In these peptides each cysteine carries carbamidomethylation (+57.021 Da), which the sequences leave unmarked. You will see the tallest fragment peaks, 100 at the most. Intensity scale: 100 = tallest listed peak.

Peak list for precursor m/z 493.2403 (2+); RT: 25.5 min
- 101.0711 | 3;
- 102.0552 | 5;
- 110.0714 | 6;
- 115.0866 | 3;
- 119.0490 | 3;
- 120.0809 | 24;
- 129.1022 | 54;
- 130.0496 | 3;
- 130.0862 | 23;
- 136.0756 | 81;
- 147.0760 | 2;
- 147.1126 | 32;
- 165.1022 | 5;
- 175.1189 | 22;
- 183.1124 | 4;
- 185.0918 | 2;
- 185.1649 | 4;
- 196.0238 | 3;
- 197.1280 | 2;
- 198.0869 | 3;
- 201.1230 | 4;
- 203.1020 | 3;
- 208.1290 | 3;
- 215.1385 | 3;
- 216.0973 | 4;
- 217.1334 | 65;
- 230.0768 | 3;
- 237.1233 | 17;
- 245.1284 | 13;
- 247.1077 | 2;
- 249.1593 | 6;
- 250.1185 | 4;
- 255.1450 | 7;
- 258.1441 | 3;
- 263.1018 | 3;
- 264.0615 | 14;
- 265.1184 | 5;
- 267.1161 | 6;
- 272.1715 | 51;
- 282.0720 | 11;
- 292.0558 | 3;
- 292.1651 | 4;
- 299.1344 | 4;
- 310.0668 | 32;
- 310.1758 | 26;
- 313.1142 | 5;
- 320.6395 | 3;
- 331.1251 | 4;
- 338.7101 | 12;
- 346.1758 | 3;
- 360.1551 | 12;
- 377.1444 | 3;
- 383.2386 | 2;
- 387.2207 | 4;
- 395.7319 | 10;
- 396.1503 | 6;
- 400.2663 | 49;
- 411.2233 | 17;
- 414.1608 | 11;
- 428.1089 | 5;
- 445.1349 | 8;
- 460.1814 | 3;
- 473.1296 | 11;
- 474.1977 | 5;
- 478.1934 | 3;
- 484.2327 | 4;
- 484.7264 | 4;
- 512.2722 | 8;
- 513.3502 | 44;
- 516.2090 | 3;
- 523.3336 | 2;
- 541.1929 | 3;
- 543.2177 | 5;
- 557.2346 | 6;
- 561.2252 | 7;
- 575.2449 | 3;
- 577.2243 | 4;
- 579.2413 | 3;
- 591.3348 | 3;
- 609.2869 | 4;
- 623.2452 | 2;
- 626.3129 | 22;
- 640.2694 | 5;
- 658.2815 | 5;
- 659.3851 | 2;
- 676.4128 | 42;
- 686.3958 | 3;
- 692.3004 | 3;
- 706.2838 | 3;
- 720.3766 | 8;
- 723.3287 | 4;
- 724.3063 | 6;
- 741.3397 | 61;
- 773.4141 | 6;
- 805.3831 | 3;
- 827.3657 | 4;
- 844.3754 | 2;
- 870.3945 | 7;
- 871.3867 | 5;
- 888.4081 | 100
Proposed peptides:
1. PFDNTTYK - 0.90
Modifications: none
Elemental formula: C45H64N10O15
Calculated monoisotopic mass: 984.4553 Da
Neutral mass: 984.466 Da
Peptide ends: one end was not made by the enzyme
Order not fixed by the main ion series: none
Fragment annotation: imm F at 120.08, y1-H2O at 129.10, y1-NH3 at 130.09, imm Y at 136.08, y1 at 147.11, TT-H2O internal at 185.09, NT-H2O internal at 198.09, TT internal at 203.10, NT internal at 216.10, a2 at 217.13, DN internal at 230.08, TY-CO internal at 237.12, b2 at 245.13, TY-H2O internal at 247.11, FD internal at 263.10, TY internal at 265.12, y2-H2O at 292.17, y2 at 310.18, DNT-H2O internal at 313.11, DNT internal at 331.13, b3 at 360.16, FDN internal at 377.14, y3 at 411.22, b4 at 474.20, FDNT internal at 478.19, precursor-H2O²⁺ at 484.23, precursor-NH3²⁺ at 484.73, y4 at 512.27, b5-H2O at 557.23, b5 at 575.24, y5-NH3 at 609.29, y5 at 626.31, b6-H2O at 658.28, y6-H2O at 723.33, y6 at 741.34, y7-H2O at 870.39, y7-NH3 at 871.39, y7 at 888.41

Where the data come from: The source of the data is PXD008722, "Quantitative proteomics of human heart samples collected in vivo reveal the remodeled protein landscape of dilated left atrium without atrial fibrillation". Organism of origin: Homo sapiens. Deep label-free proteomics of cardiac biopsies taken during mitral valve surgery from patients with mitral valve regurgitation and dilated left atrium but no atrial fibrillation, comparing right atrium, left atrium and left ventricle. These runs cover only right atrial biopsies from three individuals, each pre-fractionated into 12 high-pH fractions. Recorded for this sample: material: right atrium biopsy; clinical group: mitral valve regurgitation; fraction: 8. Proteolytic enzyme: trypsin. Fragmentation was carried out by HCD, with Q Exactive as the instrument.